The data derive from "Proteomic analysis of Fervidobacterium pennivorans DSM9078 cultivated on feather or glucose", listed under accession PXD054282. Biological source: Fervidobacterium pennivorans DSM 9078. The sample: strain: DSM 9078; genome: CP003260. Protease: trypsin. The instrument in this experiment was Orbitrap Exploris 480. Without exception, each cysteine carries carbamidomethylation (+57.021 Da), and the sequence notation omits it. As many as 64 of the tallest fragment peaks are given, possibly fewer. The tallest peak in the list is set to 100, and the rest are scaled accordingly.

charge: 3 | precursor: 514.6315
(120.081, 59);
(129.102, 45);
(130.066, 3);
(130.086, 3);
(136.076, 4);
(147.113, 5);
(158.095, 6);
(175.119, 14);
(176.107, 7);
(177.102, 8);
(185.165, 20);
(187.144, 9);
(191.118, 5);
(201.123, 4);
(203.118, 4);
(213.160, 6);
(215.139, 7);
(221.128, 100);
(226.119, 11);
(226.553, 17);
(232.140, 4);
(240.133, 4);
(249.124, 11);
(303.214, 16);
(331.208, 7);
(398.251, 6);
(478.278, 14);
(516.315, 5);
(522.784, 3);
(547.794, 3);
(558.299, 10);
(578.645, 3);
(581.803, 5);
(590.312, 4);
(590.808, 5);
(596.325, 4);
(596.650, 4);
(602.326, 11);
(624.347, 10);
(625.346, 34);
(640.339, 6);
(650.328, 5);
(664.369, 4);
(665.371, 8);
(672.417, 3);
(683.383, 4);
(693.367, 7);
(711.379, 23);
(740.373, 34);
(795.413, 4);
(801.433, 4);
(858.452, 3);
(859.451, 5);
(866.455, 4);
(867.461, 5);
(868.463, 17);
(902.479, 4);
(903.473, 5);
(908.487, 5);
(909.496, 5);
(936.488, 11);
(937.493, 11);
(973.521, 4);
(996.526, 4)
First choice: LVTLAAATHVFDKR
Conf.: 99%
Lower-ranked matches: n/a
Chemical formula: C70H116N20O19
Bonds covered: 9 of 13
Source protein: Esterase/lipase (Ferpe_1187, H9UCN7)
Organism: Fervidobacterium pennivorans
Observed mass: 1540.873 Da
Identified fragments: 120.081 [imm(F)], 158.095 [y1-NH3+], 175.119 [y1+], 185.165 [a2+], 213.160 [b2+], 303.214 [y2+], 522.784 [y9++], 558.299 [y10++], 664.369 [y5+], 665.371 [y12++], 801.433 [y6+], 902.479 [y7+], 973.521 [y8+]